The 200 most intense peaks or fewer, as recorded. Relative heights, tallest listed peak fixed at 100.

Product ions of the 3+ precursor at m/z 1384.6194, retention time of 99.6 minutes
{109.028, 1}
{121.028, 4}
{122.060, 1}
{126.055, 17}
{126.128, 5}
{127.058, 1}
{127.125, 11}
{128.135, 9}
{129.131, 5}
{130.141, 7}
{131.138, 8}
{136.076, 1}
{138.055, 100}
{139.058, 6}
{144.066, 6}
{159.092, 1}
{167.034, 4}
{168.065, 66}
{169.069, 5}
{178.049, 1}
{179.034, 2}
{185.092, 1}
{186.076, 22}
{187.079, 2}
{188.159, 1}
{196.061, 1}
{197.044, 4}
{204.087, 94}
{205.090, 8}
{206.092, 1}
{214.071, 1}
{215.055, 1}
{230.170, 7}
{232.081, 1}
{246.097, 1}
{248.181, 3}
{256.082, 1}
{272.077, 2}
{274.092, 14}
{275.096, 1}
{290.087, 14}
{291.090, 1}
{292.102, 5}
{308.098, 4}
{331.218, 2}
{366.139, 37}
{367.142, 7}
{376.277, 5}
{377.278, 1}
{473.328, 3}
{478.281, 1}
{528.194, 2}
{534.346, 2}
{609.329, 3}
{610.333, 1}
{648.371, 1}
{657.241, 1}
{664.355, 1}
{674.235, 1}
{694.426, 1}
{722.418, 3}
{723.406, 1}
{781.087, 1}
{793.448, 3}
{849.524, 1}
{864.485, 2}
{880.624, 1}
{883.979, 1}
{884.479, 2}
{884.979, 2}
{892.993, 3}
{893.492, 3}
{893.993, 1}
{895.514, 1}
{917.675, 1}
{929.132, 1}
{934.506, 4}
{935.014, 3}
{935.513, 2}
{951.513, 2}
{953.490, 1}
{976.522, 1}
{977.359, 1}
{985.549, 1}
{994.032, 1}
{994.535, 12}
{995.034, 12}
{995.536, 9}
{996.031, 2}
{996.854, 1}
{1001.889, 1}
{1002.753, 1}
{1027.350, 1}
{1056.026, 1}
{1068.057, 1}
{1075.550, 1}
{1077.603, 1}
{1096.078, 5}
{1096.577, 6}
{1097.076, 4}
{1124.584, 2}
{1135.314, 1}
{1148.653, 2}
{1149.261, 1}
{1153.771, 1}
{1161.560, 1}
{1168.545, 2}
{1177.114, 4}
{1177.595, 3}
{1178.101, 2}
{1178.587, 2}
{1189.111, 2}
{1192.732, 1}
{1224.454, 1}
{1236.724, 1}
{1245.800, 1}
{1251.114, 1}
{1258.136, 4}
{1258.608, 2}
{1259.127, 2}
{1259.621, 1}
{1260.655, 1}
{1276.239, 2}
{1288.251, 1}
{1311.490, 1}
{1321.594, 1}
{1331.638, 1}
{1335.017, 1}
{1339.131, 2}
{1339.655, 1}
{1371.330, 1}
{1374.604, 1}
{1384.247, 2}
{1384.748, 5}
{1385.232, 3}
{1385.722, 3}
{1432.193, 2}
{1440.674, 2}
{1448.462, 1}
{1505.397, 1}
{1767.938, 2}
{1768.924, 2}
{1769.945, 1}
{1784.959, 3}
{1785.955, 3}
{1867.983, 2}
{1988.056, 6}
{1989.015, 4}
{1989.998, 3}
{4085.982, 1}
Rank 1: [+229.1629]-TFMLAASWNGTK[+229.1629] carrying about 2367 Da of N-glycan of unsettled composition
Estimated confidence: 90%
Alternative assignments: -
Precursor neutral mass: 4150.836 Da
What each peak is: 138.055 = HexNAc fragment, 204.087 = HexNAc, 168.065 = HexNAc-2H2O, 366.139 = HexHexNAc, 186.076 = HexNAc-H2O, 274.092 = NeuAc-H2O, 994.535 = Y1++, 995.034 = Y1++ M+1, 127.125 = tag reporter, 128.135 = tag reporter, 995.536 = Y1++ M+2, 131.138 = tag reporter, 205.090 = HexNAc M+1, 230.170 = tag ion, 130.141 = tag reporter, 367.142 = HexHexNAc M+1, 139.058 = HexNAc fragment M+1, 144.066 = HexNAc fragment, 1096.577 = Y2++ M+1, 1988.056 = Y1, 376.277 = y1, 126.128 = tag reporter, 292.102 = NeuAc, 169.069 = HexNAc-2H2O M+1, 129.131 = tag reporter, 1096.078 = Y2++, 1097.076 = Y2++ M+2, 1177.114 = Y3++, 1258.136 = Y4++, 609.329 = b3, 1784.959 = Y0, 722.418 = b4, 893.492 = Y0++ M+1, 793.448 = b5, 892.993 = Y0++, 1785.955 = Y0 M+1, 864.485 = b6, 187.079 = HexNAc-H2O M+1, 534.346 = y3, 528.194 = Hex2HexNAc, 331.218 = b1, 951.513 = b7, 996.031 = Y1++ M+3, 275.096 = NeuAc-H2O M+1, 206.092 = HexNAc M+2, 478.281 = b2, 377.278 = y1 M+1, 893.993 = Y0++ M+2, 610.333 = b3 M+1

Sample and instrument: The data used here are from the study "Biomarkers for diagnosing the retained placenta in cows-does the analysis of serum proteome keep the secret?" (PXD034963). The sample was sourced from Bos taurus. Recorded for this sample: material: serum; time: 12-24 h after calving; mixed groups: retained placenta and physiologic puerperium samples plus pooled internal standard. enzyme=trypsin. Analysis was carried out on Q Exactive.